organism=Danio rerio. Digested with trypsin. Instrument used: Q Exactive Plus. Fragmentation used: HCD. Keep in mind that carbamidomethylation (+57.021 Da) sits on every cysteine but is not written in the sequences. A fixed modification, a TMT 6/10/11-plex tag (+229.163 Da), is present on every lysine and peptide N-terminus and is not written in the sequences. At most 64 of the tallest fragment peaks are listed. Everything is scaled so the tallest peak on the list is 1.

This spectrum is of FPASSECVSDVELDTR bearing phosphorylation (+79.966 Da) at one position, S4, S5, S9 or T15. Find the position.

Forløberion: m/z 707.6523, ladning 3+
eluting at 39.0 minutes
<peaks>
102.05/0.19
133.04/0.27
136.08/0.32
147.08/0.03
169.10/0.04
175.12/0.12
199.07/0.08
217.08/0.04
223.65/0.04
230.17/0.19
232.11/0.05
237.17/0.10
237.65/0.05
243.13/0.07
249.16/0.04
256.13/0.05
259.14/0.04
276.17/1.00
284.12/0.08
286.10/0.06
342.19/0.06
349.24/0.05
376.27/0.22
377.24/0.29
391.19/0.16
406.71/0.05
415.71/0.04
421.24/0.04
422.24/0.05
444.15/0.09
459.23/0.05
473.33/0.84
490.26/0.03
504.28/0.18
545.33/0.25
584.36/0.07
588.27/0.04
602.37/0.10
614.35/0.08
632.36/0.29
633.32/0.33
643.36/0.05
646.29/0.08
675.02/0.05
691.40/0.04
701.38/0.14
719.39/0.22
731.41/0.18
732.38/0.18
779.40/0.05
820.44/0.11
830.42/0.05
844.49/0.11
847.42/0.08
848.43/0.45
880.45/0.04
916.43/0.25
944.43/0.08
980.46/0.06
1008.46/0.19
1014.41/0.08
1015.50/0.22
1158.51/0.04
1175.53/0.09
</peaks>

S9 is the modified position, so the peptide reads FPASSECVS(+79.97)DVELDTR. The ions b5 at 719.39, b6 at 848.43 and b7 at 1008.46 fit S9 and not S5. S9, not S4, is consistent with b4 at 632.36, b5 at 719.39 and b6 at 848.43. Checked against y2 at 276.17, y4 at 504.28 and y5 at 633.32: S9 fits, no fit for T15.

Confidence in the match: 99%
Fragment matches: imm. E (102.05), imm. C(cam) (133.04), int. PA (169.10), y1 (175.12), int. SE-H2O (199.07), int. SE (217.08), tag ion (230.17), int. EL (243.13), int. PAS (256.13), y2-NH3 (259.14), y2 (276.17), a1 (349.24), b1 (377.24), y3 (391.19), y4 (504.28), b3 (545.33), y10-H3PO4^2 (588.27), b4-H2O (614.35), b4 (632.36), y5 (633.32), a5 (691.40), b5-H2O (701.38), b5 (719.39), y6 (732.38), a6 (820.44), b6-H2O (830.42), y7 (847.42), b6 (848.43), y8-H3PO4 (916.43), a7 (980.46), b7 (1008.46), y8 (1014.41), y9-H3PO4 (1015.50), y10-H3PO4 (1175.53)